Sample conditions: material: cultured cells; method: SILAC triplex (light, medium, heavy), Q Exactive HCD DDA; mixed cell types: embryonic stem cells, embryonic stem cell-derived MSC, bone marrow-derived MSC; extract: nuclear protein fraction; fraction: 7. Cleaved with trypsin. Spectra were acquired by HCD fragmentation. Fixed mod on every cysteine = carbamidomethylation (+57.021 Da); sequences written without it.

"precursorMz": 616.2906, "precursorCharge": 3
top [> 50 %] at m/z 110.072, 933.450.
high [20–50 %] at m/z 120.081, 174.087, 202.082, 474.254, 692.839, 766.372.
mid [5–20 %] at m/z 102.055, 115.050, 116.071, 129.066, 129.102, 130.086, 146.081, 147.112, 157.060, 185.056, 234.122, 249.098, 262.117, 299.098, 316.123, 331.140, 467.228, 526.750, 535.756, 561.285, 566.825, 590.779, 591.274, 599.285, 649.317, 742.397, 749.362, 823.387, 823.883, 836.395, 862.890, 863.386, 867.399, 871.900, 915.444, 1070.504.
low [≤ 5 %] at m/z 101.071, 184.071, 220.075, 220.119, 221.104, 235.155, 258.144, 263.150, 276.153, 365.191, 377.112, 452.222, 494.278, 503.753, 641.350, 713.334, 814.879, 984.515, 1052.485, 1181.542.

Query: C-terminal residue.
Lysine (K).

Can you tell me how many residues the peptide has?
Residue count: 17.

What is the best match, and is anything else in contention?
NSNFSVQHPSSTSPTEK (high)

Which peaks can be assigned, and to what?
101.07 imm Q; 102.06 imm E; 110.07 imm H; 120.08 imm F; 129.10 y1-18; 130.09 y1-17; 147.11 y1; 174.09 a2; 184.07 b2-18; 185.06 b2-17; 202.08 b2; 234.12 internal-NF-28; 258.14 y2-18; 262.12 internal-NF; 276.15 y2; 299.10 b3-17; 316.12 b3; 365.19 internal-VQH; 452.22 internal-SVQH; 467.23 y9^2; 474.25 y4; 526.75 y10-18^2; 535.76 y10^2; 561.29 y5; 590.78 y11-18^2; 591.27 y11-17^2; 649.32 y12^2; 692.84 y13^2; 749.36 y7; 766.37 y14^2; 814.88 y15-17^2; 823.39 y15^2; 823.88 y15^2+i; 836.40 y8; 915.44 y9-18; 933.45 y9; 1052.49 y10-18; 1070.50 y10; 1181.54 y11-17

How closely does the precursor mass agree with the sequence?
Theoretical m/z = 616.2904, thus error = +0.4 ppm.